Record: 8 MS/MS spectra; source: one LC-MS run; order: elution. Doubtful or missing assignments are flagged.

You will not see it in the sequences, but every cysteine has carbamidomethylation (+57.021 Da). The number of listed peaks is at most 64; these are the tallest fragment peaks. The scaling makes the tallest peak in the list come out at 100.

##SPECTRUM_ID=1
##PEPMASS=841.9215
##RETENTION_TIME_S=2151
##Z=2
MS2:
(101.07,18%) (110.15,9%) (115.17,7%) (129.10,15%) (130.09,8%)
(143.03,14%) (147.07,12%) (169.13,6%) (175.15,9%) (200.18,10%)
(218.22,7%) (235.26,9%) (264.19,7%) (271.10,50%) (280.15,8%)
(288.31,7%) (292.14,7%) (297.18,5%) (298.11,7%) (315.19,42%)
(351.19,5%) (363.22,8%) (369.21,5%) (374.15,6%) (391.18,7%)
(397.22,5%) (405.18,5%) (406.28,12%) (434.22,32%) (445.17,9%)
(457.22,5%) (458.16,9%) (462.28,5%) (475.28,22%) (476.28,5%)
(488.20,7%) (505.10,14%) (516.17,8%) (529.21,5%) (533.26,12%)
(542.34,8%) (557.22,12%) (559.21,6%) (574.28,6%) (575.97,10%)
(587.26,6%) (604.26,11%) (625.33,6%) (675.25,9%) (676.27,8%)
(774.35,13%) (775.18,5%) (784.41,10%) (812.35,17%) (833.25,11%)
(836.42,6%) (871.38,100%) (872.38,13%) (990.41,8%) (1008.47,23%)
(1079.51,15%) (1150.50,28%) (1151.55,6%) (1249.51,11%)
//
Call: AAQYVAAHPGE[+14.0157]VCPAK 85%
Assignments:
imm(H)	110.15
a2	115.17
y1-H2O	129.10
b2	143.03
y1	147.07
y2-H2O	200.18
y2	218.22
b3	271.10
y3-H2O	297.18
y3-NH3	298.11
y3	315.19
b4	434.22
y4-H2O	457.22
y4-NH3	458.16
y4	475.28
y4 M+1	476.28
y9(2+) or a5	505.10
b5-NH3	516.17
b5	533.26
y5-NH3	557.22
y5	574.28
y11(2+)	575.97
b6-NH3	587.26
b6	604.26
y12(2+)	625.33
b7	675.25
y7	774.35
y7 M+1	775.18
a8	784.41
b8	812.35
y8	871.38
y8 M+1	872.38
y9-H2O	990.41
y9	1008.47
y10	1079.51
y11	1150.50
y11 M+1	1151.55
y12	1249.51

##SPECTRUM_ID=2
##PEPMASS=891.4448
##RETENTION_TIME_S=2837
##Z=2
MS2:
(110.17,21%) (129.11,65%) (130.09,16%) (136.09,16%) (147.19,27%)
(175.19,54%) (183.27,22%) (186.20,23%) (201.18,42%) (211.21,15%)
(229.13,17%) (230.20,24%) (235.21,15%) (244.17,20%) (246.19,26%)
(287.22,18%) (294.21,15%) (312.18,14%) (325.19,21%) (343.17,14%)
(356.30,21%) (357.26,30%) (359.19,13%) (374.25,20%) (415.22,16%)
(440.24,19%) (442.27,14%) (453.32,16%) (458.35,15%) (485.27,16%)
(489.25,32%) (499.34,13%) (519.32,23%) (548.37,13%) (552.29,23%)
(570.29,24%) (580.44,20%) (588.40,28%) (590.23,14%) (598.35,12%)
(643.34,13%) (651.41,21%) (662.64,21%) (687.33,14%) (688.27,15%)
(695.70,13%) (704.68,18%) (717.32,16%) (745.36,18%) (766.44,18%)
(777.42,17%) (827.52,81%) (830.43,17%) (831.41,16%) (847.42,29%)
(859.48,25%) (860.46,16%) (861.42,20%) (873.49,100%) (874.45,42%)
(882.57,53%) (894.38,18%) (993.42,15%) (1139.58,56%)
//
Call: EVNDGKPHW[+31.9898]VVDQVK 55%
Assignments:
imm(H)	110.17
y1-H2O	129.11
y1	147.19
a2	201.18
b2-H2O	211.21
b2	229.13
y2	246.19
b3-H2O	325.19
b3	343.17
y3-H2O	356.30
y3-NH3	357.26
y3	374.25
b4-H2O	440.24
y7(2+)	453.32
y4	489.25
y5-H2O or y9(2+)	570.29
y5	588.40
b6	643.34
y6	687.33
y13(2+)	777.42
b8-H2O	859.48
b8-H2O M+1	860.46
prec-H2O(2+)	882.57
y9	1139.58

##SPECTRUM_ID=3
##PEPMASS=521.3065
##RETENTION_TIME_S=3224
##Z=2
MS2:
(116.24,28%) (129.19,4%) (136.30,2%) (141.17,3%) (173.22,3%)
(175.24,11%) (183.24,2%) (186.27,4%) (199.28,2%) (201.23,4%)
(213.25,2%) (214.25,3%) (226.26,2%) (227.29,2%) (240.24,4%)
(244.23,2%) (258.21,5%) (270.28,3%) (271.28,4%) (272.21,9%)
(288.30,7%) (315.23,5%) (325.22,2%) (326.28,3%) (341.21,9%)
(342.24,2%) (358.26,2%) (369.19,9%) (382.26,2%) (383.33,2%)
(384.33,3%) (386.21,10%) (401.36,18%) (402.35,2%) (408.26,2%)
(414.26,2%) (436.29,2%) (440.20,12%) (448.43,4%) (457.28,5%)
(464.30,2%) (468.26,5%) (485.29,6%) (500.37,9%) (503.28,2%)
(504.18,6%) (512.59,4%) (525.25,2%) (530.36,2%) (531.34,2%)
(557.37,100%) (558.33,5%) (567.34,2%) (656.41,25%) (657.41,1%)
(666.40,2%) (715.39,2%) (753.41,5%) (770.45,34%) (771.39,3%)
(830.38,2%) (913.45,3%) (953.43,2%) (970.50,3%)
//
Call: AGE[+14.0157]NVGVLLR 90%
Assignments:
b2	129.19
y1	175.24
y2-H2O	270.28
y2-NH3	271.28
b3	272.21
y2	288.30
b4-NH3	369.19
y3-NH3	384.33
b4	386.21
y3	401.36
y3 M+1	402.35
b5-NH3	468.26
b5	485.29
y4	500.37
y5	557.37
y5 M+1	558.33
y6	656.41
y6 M+1	657.41
y7-NH3	753.41
y7	770.45
y7 M+1	771.39

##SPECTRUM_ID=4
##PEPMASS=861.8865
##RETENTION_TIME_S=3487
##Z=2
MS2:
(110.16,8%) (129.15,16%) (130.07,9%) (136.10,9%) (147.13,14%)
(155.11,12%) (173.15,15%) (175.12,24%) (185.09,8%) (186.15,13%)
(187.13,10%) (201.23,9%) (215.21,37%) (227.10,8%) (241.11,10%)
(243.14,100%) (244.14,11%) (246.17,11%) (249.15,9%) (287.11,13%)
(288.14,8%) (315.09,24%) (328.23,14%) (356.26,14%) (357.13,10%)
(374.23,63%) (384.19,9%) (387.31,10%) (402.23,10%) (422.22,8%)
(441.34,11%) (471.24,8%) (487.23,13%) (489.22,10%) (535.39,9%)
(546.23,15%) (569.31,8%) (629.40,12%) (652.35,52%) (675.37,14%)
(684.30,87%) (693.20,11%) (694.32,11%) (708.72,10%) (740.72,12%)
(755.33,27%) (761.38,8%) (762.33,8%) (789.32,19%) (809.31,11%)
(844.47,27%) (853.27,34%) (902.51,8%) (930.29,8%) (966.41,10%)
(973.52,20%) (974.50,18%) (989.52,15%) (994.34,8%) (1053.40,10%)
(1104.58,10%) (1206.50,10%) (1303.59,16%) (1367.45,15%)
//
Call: IEIPGCSLCM[+15.9949]GN[+0.9840]QAR 95%
Assignments:
y1	175.12
a2	215.21
b2	243.14
y2	246.17
a3	328.23
b3	356.26
y3	374.23
y4-H2O	471.24
y4	489.22
y5	546.23
b6-H2O	652.35
y6-H2O or y12-H2O(2+)	675.37
y12(2+)	684.30
y6	693.20
y8	966.41
y9	1053.40
a11	1206.50
y12	1367.45

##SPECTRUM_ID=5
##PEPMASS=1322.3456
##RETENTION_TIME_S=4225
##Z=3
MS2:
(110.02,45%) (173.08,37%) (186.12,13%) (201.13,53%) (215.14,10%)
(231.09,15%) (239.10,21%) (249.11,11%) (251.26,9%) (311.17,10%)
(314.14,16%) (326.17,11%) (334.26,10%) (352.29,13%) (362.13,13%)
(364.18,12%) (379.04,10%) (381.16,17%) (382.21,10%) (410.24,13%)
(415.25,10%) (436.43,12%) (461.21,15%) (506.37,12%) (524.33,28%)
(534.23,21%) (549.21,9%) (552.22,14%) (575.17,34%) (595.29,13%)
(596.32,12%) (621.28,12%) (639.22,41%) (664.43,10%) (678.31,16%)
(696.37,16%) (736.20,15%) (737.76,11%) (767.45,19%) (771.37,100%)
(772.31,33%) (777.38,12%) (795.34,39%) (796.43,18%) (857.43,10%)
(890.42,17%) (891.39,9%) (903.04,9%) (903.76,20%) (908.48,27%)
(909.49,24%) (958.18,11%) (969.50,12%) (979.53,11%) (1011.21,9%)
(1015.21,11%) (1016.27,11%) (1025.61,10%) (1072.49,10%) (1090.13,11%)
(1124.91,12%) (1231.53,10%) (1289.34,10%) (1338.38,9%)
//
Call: TVLTHSGVLYVTDDGKHIIQGPMYDVSGAHPVNVTNK isolated at M+2 85%
Assignments:
imm(H)	110.02
a2	173.08
b2	201.13
y4(2+)	231.09
b3	314.14
y3	362.13
b4	415.25
y4	461.21
b5-H2O	534.23
b5	552.22
y5	575.17
b6-H2O	621.28
b6	639.22
b7-H2O	678.31
b7	696.37
y7	771.37
y7 M+1	772.31
b8-H2O	777.38
b8	795.34
b8 M+1	796.43
b9-H2O or y8-H2O	890.42
y8 or b9	908.48
b18(2+)	969.50
y9	979.53
b19(2+)	1025.61
y23(2+)	1231.53
y24(2+)	1289.34

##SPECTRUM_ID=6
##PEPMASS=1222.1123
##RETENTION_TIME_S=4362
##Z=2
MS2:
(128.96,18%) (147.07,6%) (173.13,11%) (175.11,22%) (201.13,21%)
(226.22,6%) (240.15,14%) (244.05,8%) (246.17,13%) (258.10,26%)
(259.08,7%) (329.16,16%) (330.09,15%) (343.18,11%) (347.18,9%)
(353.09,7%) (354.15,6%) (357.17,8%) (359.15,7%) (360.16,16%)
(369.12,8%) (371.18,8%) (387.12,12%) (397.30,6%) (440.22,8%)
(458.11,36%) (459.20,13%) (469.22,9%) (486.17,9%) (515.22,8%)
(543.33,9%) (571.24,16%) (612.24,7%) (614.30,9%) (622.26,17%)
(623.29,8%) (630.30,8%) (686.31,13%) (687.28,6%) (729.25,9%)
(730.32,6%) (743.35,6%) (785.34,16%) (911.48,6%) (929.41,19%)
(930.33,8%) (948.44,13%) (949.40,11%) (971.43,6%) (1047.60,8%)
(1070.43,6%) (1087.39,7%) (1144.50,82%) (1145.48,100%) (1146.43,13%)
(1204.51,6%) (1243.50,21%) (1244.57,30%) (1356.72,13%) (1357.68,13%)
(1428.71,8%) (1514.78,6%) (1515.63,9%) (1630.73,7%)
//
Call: AEQQ[+0.9840]LDKDSAIVPVYYYVNAR 55%; AEQ[+0.9840]QLDKDSAIVPVYYYVNAR 45%
The fragments leave the site open.
Assignments (first sequence):
a2	173.13
y1	175.11
b2	201.13
y2	246.17
b3	329.16
y3-NH3	343.18
y3	360.16
b4-H2O	440.22
b4	458.11
y4	459.20
a5	543.33
b5	571.24
y5	622.26
y5 M+1	623.29
b6	686.31
b6 M+1	687.28
y6	785.34
b8-H2O	911.48
b8	929.41
y7	948.44
y8	1047.60
b10-NH3	1070.43
b10	1087.39
y9	1144.50
y10	1243.50
y11	1356.72
y11 M+1	1357.68
y13	1514.78
a15	1630.73

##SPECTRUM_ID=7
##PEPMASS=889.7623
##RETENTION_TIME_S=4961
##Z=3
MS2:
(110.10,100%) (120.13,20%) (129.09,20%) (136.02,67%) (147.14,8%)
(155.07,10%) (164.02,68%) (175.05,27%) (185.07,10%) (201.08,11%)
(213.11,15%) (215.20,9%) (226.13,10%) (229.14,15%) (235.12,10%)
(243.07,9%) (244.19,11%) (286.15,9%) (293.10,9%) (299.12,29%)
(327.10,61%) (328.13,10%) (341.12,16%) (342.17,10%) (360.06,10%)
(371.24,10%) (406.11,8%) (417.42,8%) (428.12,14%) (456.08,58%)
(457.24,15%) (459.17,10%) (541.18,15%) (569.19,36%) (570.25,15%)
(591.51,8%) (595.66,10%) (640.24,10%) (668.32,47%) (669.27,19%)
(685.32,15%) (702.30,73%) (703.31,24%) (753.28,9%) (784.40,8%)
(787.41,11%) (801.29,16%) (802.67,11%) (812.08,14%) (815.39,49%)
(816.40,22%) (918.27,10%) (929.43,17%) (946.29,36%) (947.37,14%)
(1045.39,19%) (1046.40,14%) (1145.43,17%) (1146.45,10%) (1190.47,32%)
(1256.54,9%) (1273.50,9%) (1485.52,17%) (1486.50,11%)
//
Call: [+26.0157]-HYEIVFMVHPDQSEQVPGMIER 85%
Assignments:
imm(H)	110.10
imm(F)	120.13
imm(Y)	136.02
b1	164.02
y1	175.05
y2-H2O	286.15
a2	299.12
b2	327.10
a3	428.12
b3	456.08
b3 M+1	457.24
a4	541.18
b4	569.19
b4 M+1	570.25
b10(2+) or a5	640.24
b5	668.32
b5 M+1	669.27
y6	702.30
y6 M+1	703.31
b12-NH3(2+) or b12-H2O(2+)	753.28
y7-NH3	784.40
y7	801.29
y14(2+)	812.08
b6	815.39
b6 M+1	816.40
y8	929.43
b7	946.29
b7 M+1	947.37
b8	1045.39
b8 M+1	1046.40
y10	1145.43
y10 M+1	1146.45
y11-NH3	1256.54
y11	1273.50
y13	1485.52
y13 M+1	1486.50

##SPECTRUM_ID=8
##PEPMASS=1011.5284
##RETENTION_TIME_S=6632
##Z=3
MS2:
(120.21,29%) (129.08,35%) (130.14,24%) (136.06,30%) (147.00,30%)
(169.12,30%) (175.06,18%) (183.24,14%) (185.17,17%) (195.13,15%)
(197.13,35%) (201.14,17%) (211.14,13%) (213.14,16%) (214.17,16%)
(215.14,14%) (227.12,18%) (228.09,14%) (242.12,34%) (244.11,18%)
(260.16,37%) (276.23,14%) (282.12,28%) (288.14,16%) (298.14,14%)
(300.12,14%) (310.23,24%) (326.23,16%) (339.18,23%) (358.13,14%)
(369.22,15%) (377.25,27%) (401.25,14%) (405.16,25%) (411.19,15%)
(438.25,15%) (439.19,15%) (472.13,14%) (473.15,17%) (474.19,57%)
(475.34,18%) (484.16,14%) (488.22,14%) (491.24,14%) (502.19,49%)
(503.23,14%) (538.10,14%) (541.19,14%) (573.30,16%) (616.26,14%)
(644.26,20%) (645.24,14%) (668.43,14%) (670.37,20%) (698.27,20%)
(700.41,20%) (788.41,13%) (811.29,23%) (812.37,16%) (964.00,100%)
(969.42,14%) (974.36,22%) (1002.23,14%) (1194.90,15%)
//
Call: AAPPSGYPVLYMLDGNAVMDRLPETLLK isolated at M+1 60%
Assignments:
y1-H2O	129.08
imm(Y)	136.06
y1	147.00
b4(2+)	169.12
y2-H2O	242.12
y2	260.16
y4	474.19
y4 M+1	475.34
a7	616.26
b7	644.26
y6	700.41
y26(3+)	964.00
b19(2+)	974.36
y21(2+)	1194.90

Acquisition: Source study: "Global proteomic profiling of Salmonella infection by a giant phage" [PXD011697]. Sample source (organism): Salmonella phage SPN3US. The protein sample was treated with trypsin for digestion. MS used: Orbitrap Fusion Lumos. Expect fragment mass errors of up to 0.5 m/z.